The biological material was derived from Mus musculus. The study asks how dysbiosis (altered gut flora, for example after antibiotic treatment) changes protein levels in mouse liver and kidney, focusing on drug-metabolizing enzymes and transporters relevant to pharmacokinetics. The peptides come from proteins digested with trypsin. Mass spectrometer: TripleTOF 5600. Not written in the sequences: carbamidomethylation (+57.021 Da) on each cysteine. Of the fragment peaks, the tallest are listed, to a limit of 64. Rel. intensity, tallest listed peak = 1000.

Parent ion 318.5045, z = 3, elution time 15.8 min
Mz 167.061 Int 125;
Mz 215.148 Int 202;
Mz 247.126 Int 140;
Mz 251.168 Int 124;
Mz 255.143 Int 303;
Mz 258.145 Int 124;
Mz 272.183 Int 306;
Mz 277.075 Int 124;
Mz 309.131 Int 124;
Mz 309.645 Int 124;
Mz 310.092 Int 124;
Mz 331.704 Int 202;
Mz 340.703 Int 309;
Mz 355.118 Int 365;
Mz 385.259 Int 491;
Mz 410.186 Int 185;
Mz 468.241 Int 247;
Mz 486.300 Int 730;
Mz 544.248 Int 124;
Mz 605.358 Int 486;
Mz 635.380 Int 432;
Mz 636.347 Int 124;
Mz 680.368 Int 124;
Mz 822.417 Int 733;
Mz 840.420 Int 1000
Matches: {"LCGHTLPR": 0.90}
Modified residues: only the fixed ones
Formula: C40H68N14O11S
Monoisotopic mass: 952.4913 Da
Precursor error: +0.4 ppm
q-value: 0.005
Protein: Cubilin (Cubn, Q9JLB4)
Residues: 2296-2303
Organism: Mus musculus
Neutral mass: 952.492 Da
Residues whose order the peaks leave open: C2-H4, L6-R8
Annotated peaks: y2-NH3 255.143, int(CGH) 355.118, y3 385.259, y4 486.300, y5-H2O 605.358, y7-H2O 822.417, y7 840.420